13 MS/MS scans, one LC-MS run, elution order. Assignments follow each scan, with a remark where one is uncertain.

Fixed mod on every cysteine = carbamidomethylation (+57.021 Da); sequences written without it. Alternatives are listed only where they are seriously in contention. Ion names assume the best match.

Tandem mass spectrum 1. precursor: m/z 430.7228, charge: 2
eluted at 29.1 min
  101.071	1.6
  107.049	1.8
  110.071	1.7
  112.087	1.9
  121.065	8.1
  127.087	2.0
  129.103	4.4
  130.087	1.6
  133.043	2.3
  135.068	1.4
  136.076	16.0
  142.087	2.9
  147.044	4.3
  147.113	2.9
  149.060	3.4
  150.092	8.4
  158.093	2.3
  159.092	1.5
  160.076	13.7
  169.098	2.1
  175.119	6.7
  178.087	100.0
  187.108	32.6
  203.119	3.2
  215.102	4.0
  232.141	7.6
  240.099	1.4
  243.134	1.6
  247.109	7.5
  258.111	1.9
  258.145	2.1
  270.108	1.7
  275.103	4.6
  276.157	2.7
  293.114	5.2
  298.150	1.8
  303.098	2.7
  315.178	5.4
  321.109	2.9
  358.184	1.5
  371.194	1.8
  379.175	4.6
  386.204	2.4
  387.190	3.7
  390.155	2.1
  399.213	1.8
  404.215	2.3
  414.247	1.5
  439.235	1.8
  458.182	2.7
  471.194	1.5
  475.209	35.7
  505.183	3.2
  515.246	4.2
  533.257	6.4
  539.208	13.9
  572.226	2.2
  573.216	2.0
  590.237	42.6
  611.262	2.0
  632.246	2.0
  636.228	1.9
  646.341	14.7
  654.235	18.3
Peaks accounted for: 101.071 is imm(Q), 129.103 is y(1)-H2O+, 130.087 is y(1)-NH3+, 147.113 is y(1)+, 187.108 is a(2)+, 215.102 is b(2)+, 258.145 is y(2)-H2O+, 276.157 is y(2)+, 386.204 is y(3)-H2O+, 387.190 is y(3)-NH3+, 404.215 is y(3)+, 515.246 is y(4)-H2O+, 533.257 is y(4)+, 646.341 is y(5)+
Assignment: DVIEQEK
How sure: 90%

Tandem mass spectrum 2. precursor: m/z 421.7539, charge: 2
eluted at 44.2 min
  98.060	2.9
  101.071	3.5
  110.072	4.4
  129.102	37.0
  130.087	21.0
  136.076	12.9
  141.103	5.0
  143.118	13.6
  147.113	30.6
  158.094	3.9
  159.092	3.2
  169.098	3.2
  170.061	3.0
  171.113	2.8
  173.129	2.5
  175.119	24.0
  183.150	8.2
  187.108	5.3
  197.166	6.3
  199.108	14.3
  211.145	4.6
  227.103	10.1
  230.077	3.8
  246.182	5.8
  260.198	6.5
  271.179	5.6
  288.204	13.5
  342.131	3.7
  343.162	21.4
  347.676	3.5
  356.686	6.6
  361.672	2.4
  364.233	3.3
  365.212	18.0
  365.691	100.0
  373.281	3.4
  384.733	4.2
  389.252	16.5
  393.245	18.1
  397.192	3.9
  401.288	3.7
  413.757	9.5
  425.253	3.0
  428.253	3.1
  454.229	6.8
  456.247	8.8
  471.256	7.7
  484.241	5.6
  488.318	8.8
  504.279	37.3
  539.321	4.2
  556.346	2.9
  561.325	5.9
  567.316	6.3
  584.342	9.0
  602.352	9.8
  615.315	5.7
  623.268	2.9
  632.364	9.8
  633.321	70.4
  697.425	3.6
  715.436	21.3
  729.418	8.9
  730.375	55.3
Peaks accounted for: 129.102 is y(1)-H2O+, 130.087 is y(1)-NH3+, 147.113 is y(1)+, 183.150 is a(2)+, 211.145 is b(2)+, 246.182 is y(2)+, 365.212 is y(7)++, 561.325 is y(5)+, 632.364 is y(6)+, 729.418 is y(7)+
Assignment: IPASVEVK
How sure: 80%
Also possible: anything else [20%]
Apparently also in the isolation window: LPEDTLR, charge 2, m/z 422.23; its peaks: 175.119 is y(1)+, 288.204 is y(2)+, 389.252 is y(3)+, 504.279 is y(4)+, 633.321 is y(5)+, 730.375 is y(6)+

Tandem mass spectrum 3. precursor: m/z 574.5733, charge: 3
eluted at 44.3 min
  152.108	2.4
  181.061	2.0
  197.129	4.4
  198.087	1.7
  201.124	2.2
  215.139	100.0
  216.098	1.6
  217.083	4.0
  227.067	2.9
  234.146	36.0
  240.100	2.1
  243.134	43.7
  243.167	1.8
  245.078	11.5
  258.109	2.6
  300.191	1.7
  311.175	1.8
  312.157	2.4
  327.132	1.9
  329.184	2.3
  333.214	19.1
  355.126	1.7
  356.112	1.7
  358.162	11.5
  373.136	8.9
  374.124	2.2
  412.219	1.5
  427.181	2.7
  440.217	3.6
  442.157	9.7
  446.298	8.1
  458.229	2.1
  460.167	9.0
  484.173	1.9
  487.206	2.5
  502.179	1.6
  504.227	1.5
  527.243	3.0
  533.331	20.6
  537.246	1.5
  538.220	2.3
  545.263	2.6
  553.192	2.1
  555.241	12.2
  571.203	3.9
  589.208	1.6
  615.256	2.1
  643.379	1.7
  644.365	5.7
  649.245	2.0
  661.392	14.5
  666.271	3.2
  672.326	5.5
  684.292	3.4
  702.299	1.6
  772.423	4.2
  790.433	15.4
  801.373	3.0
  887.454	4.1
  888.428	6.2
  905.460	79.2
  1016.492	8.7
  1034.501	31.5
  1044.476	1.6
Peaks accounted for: no ion series assigned
Assignment: unidentified
Seems to contain ions of: LEDEQSLVSK, charge 2, m/z 574.30; its peaks: 234.146 is y(2)+, 243.134 is b(2)+, 333.214 is y(3)+, 358.162 is b(3)+, 446.298 is y(4)+, 487.206 is b(4)+, 533.331 is y(5)+, 661.392 is y(6)+, 790.433 is y(7)+, 905.460 is y(8)+, 1034.501 is y(9)+

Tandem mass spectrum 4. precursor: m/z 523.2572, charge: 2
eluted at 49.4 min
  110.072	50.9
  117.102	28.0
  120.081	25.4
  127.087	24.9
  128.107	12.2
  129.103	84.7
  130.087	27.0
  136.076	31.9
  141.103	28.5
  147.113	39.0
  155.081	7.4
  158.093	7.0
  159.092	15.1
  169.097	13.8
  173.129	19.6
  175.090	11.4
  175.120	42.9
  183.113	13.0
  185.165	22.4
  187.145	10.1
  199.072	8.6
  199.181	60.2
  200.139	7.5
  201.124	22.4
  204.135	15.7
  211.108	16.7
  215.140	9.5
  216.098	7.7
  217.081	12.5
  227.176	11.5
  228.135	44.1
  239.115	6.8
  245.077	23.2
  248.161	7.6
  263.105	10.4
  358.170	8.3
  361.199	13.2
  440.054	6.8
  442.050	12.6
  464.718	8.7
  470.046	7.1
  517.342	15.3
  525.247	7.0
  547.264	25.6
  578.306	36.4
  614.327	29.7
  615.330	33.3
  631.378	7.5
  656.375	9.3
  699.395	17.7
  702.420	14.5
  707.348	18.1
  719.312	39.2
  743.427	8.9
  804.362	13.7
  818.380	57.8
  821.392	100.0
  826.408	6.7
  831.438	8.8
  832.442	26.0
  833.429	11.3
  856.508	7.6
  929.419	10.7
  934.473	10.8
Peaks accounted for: 158.093 is y(1)-NH3+, 159.092 is imm(W), 175.120 is y(1)+, 200.139 is a(2)+, 211.108 is b(2)-NH3+, 228.135 is b(2)+, 361.199 is y(2)+, 464.718 is y(8)-H2O++, 547.264 is y(4)+, 719.312 is y(6)+, 818.380 is y(7)+, 929.419 is y(8)-NH3+
Assignment: VQVGDGEWR
How sure: 90%

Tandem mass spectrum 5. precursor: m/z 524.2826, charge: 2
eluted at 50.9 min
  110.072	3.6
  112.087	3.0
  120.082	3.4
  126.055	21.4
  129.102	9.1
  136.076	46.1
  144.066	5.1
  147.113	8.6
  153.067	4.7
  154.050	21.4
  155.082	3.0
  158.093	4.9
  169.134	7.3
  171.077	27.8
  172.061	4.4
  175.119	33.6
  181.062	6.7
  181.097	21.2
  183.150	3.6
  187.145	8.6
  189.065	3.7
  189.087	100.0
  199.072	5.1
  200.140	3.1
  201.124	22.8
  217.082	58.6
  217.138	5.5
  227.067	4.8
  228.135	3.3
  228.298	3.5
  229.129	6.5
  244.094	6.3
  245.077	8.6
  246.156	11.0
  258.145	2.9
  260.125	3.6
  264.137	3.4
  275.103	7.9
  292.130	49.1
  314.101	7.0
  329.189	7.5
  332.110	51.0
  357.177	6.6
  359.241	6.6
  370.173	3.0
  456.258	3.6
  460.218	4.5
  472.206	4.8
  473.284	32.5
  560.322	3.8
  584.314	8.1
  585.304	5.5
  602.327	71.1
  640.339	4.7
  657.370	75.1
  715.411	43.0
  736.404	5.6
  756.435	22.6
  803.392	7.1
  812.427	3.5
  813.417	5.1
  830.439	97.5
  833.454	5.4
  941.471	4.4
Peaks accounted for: 112.087 is imm(R-NH3), 136.076 is imm(Y), 158.093 is y(1)-NH3+, 175.119 is y(1)+, 264.137 is a(2)+, 275.103 is b(2)-NH3+, 292.130 is b(2)+, 329.189 is y(6)++, 370.173 is int. PGSQ, 560.322 is y(5)+, 640.339 is y(6)-NH3+, 657.370 is y(6)+, 756.435 is y(7)+
Assignment: YQVPGSQLR
How sure: 65%
Also possible: YQVPSGQLR [5%]; anything else [30%]
Apparently also in the isolation window: SEDIENLAR, charge 2, m/z 523.76; its peaks: 217.082 is b(2)+, 246.156 is y(2)+, 332.110 is b(3)+, 359.241 is y(3)+, 473.284 is y(4)+, 602.327 is y(5)+, 715.411 is y(6)+, 830.439 is y(7)+

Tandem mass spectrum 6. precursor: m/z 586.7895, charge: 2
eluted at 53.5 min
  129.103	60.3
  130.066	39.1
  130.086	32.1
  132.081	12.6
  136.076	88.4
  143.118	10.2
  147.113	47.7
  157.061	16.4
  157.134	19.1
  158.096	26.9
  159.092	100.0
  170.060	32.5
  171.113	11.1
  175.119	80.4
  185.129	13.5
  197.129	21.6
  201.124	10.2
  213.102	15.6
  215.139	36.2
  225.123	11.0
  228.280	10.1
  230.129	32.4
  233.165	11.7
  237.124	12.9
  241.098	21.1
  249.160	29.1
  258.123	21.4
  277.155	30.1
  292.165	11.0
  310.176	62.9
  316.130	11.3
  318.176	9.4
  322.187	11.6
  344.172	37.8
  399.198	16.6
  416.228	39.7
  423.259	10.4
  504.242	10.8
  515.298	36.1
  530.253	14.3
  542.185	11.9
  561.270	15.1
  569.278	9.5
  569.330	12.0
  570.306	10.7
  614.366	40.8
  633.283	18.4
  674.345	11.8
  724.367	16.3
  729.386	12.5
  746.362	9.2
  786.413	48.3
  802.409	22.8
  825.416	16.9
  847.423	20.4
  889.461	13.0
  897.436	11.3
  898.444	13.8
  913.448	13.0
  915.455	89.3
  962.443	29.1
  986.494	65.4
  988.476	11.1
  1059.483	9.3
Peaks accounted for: 159.092 is imm(W), 175.119 is y(1)+, 230.129 is a(2)+, 258.123 is b(2)+, 399.198 is y(4)-NH3+, 416.228 is y(4)+, 515.298 is y(5)+, 614.366 is y(6)+, 729.386 is y(7)+, 786.413 is y(8)+, 897.436 is y(9)-H2O+, 898.444 is y(9)-NH3+, 915.455 is y(9)+, 986.494 is y(10)+
Assignment: WAEGDVVGPSR
How sure: 99%

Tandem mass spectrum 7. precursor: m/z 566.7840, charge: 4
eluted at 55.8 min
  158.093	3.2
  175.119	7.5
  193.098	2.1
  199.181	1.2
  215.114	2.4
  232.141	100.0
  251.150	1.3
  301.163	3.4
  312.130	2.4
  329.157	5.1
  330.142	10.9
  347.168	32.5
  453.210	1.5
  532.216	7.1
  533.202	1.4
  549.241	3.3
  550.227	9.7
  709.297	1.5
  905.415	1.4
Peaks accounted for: no ion series assigned
Assignment: no confident match

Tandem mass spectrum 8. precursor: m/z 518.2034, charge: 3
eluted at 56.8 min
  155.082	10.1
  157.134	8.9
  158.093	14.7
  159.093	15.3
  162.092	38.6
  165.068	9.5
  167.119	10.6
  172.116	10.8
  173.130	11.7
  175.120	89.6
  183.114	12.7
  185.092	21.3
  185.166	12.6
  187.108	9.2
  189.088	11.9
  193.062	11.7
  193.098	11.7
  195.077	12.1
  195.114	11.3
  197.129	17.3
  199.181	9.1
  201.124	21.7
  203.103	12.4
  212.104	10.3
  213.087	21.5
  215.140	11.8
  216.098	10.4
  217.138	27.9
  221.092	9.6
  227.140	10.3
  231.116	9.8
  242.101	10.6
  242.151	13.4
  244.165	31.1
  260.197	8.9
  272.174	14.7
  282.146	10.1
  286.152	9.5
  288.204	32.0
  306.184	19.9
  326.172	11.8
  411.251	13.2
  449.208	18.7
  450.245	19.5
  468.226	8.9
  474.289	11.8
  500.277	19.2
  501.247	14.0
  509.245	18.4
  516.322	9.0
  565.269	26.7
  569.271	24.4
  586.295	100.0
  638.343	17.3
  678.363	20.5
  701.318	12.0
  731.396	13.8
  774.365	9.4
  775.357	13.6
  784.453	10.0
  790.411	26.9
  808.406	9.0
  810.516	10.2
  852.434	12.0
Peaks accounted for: no ion series assigned
Assignment: not identified

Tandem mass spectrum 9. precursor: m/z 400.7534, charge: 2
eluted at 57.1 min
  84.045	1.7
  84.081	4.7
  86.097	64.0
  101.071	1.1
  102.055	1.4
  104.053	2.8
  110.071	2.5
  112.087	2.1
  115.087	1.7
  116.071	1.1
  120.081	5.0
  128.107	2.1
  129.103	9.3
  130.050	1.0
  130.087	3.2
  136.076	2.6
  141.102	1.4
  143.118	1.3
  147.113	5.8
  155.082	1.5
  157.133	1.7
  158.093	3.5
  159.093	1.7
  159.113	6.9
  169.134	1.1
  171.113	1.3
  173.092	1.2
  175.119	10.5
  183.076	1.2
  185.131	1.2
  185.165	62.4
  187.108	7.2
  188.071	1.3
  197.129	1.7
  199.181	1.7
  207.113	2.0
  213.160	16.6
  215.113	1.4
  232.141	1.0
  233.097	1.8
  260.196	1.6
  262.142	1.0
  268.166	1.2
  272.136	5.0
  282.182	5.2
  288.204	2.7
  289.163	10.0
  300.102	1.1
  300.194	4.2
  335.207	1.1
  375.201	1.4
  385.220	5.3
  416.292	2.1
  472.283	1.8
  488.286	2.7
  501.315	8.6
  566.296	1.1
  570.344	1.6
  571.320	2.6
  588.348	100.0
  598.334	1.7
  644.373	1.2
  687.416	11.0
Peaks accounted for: 86.097 is imm(L/I), 112.087 is imm(R-NH3), 143.118 is int. LG-CO, 158.093 is y(1)-NH3+, 159.113 is int. VS-CO, 171.113 is int. LG, 175.119 is y(1)+, 185.165 is a(2)+, 187.108 is int. VS, 213.160 is b(2)+, 215.113 is y(2)-NH3+, 232.141 is y(2)+, 272.136 is y(3)-NH3+, 282.182 is b(3)-H2O+, 289.163 is y(3)+, 300.194 is b(3)+, 335.207 is y(7)-H2O++, 385.220 is y(4)-NH3+, 501.315 is y(5)+, 571.320 is y(6)-NH3+, 588.348 is y(6)+, 687.416 is y(7)+
Assignment: LVSVLGGR
How sure: 90%

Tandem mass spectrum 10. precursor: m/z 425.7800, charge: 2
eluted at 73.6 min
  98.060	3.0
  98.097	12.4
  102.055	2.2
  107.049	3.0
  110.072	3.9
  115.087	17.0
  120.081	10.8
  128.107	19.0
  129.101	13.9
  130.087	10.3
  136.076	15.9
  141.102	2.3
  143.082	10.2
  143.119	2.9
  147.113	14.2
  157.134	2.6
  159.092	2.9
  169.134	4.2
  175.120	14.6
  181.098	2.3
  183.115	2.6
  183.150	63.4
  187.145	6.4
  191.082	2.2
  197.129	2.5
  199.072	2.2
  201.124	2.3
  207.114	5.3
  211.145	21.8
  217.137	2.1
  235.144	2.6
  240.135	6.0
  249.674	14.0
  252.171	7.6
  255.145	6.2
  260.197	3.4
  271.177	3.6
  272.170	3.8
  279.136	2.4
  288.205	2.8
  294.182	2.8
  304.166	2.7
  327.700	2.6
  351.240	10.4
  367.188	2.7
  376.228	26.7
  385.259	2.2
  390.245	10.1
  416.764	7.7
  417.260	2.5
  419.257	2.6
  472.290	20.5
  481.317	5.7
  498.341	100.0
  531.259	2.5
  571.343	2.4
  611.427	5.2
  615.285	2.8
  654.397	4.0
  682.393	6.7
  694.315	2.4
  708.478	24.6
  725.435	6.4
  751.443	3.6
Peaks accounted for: 115.087 is a(2)+, 143.082 is b(2)+, 175.120 is y(1)+, 240.135 is b(3)+, 249.674 is y(4)++, 271.177 is y(2)-NH3+, 288.205 is y(2)+, 481.317 is y(4)-NH3+, 498.341 is y(4)+, 611.427 is y(5)+, 708.478 is y(6)+
Assignment: AAPIPIIR
How sure: 75%
Also possible: anything else [25%]

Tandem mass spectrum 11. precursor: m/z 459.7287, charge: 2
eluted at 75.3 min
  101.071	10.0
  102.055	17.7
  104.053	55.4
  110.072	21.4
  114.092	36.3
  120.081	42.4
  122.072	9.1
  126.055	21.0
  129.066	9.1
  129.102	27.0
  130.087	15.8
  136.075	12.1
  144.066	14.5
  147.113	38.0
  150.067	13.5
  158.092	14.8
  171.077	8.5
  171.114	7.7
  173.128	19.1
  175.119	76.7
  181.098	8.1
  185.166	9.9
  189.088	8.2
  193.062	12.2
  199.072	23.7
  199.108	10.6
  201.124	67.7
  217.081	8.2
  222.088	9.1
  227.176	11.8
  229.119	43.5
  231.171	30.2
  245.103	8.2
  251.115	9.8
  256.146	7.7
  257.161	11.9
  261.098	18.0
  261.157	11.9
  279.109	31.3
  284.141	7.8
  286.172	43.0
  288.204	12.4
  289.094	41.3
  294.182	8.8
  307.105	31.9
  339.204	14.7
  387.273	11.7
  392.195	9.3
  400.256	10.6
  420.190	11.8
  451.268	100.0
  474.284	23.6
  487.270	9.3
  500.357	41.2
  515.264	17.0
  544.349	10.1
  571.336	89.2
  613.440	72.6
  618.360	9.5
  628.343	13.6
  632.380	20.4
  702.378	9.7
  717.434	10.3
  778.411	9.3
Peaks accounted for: 102.055 is a(1)+, 104.053 is imm(M), 158.092 is y(1)-NH3+, 175.119 is y(1)+, 189.088 is a(2)+, 199.072 is b(2)-H2O+, 217.081 is b(2)+, 286.172 is y(4)++, 288.204 is y(2)+, 474.284 is y(3)+, 571.336 is y(4)+, 702.378 is y(5)+
Assignment: ESMPWLR
How sure: 90%

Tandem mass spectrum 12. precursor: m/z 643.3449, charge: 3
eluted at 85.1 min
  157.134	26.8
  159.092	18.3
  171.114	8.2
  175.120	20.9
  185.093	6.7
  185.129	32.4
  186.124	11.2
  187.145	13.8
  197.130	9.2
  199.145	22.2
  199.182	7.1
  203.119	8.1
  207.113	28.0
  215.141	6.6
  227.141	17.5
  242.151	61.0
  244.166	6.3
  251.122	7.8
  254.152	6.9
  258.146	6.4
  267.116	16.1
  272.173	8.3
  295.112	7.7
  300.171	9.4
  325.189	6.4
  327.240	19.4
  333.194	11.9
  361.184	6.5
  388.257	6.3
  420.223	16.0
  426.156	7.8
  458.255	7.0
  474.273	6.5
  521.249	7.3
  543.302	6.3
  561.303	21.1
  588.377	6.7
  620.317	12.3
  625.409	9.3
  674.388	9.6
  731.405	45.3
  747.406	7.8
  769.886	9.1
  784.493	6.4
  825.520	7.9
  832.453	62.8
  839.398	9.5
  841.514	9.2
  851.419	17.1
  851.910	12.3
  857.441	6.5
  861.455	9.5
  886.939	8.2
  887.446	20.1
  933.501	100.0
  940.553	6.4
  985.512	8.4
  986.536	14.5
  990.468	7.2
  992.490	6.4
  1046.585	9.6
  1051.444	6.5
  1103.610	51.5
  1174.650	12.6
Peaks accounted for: 187.145 is y(3)++, 420.223 is b(8)-H2O++, 458.255 is b(4)+, 825.520 is y(7)+, 857.441 is b(8)+, 940.553 is y(8)+
Assignment: KLDTPTSNMDTLTHLLK
How sure: 50%
Also possible: anything else [50%]

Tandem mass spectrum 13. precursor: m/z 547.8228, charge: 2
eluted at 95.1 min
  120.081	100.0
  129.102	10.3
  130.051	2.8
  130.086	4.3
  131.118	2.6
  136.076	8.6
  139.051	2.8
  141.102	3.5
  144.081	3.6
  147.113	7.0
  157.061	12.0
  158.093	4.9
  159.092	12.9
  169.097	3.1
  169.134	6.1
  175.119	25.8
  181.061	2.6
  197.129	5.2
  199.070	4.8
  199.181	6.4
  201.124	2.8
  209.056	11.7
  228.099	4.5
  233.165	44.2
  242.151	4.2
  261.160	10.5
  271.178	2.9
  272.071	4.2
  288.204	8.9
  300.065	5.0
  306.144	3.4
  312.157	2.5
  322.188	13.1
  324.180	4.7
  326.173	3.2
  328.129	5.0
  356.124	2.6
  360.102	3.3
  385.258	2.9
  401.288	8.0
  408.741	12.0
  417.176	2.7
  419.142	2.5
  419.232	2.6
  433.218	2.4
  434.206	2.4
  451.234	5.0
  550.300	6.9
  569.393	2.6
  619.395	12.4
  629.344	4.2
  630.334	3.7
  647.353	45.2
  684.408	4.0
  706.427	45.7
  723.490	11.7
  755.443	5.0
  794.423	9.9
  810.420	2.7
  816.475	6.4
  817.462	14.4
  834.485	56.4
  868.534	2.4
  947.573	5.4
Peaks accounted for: 120.081 is imm(F), 158.093 is y(1)-NH3+, 175.119 is y(1)+, 233.165 is a(2)+, 242.151 is int. LQ, 261.160 is b(2)+, 271.178 is y(2)-NH3+, 288.204 is y(2)+, 306.144 is int. SAF, 401.288 is y(3)+, 408.741 is y(7)-H2O++, 419.232 is int. SAFL, 434.206 is int. QSAF, 619.395 is y(5)+, 706.427 is y(6)+, 816.475 is y(7)-H2O+, 817.462 is y(7)-NH3+, 834.485 is y(7)+, 947.573 is y(8)+
Assignment: FLQSAFLIR
How sure: 99%

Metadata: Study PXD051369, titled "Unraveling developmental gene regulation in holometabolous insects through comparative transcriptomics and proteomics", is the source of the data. Sample source (organism): Bombyx mori. The sample: material: whole animal; time: pupa, day 3 post-pupation; stage: pupa. The protease used was trypsin. Instrument used: Orbitrap Exploris 480. Fragmentation used: HCD.